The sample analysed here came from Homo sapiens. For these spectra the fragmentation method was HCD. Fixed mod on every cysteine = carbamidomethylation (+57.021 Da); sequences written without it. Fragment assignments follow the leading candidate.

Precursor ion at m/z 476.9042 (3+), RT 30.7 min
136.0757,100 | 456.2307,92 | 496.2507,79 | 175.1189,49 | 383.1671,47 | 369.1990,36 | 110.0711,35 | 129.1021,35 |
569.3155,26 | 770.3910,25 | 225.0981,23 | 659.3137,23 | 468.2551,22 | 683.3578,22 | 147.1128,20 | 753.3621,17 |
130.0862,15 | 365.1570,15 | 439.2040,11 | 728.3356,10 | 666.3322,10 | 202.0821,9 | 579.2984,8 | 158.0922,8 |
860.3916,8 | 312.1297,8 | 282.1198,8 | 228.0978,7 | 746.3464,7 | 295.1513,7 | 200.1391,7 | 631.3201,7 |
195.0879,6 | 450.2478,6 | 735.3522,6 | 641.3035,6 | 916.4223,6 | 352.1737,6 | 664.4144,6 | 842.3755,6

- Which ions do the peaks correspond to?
  y1 (175.1189), y3 (369.1990), y4 (456.2307), y5 (569.3155), y6 (683.3578), y7 (770.3910), b2 (225.0981), b3 (312.1297), b4 (383.1671), b5 (496.2507), b6 (659.3137), b7 (746.3464), b8 (860.3916), y1-NH3 (158.0922), y2-NH3 (295.1513), y3-NH3 (352.1737), y4-NH3 (439.2040), y6-NH3 (666.3322), y7-NH3 (753.3621), y8-NH3 (916.4223), b4-H2O (365.1570), b6-H2O (641.3035), b7-H2O (728.3356), b8-H2O (842.3755), a5 (468.2551), a6 (631.3201), int GH (195.0879), int SN (202.0821), int SGH (282.1198), imm. H (110.0711), imm. Y (136.0757)

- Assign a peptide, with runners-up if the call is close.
  HSSALYSNLSGHR (confidence 99%)

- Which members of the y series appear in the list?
  y1, y3, y4, y5, y6 and y7.

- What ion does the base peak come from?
  The signal at m/z 136.0757 corresponds to imm. Y, namely the immonium ion of tyrosine.

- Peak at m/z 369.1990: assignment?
  You are looking at y3 at m/z 369.1990, which corresponds to the last 3 residues (GHR), charge 1+.